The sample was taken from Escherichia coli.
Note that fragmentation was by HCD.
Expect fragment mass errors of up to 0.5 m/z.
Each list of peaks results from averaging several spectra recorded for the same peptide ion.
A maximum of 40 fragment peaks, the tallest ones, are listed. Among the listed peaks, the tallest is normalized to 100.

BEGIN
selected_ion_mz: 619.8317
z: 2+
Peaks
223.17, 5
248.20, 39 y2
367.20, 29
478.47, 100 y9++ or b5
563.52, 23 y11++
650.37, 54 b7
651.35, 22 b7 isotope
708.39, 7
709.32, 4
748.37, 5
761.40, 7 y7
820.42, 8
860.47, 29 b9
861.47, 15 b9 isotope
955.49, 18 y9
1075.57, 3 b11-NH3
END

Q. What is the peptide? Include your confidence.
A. IGIHGGDPLMTK (prob. 99%)

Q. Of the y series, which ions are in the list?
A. y2, y7, y9 and y11.

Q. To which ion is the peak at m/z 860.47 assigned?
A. m/z 860.47 is assigned as b9, that is, the first 9 residues (IGIHGGDPL), charge 1+.

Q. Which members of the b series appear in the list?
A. b7 and b9.